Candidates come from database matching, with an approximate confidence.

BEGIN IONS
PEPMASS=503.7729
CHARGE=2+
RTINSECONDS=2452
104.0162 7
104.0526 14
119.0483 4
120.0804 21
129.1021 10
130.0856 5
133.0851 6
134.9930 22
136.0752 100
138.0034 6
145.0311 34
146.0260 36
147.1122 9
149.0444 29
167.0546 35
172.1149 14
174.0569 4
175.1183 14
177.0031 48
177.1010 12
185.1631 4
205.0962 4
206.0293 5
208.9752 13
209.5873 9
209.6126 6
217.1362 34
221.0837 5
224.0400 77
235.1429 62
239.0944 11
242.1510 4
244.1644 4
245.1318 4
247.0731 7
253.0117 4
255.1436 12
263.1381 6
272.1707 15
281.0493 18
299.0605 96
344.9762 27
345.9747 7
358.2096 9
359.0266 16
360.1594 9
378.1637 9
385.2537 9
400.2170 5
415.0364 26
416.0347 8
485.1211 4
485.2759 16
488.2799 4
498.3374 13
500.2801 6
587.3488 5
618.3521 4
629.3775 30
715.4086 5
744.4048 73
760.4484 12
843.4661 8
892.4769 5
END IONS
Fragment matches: 104.05 -> imm. M, 136.08 -> imm. Y, 175.12 -> y_1, 235.14 -> a_2, 255.14 -> y_2-NH3, 263.14 -> b_2, 272.17 -> y_2, 360.16 -> DML internal, 378.16 -> b_3, 385.25 -> y_3, 498.34 -> y_4, 629.38 -> y_5, 744.40 -> y_6, 843.47 -> y_7
Candidate: YVDMLIPR - very high
Mods: none | Chemical formula: C46H75N11O12S | Calculated monoisotopic mass: 1005.5317 Da | Error: -0.5 ppm | Intensity explained: 33% | Bond coverage: 7 of 7 | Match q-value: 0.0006

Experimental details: Digestion was done with trypsin. Acquisition instrument: Q Exactive HF.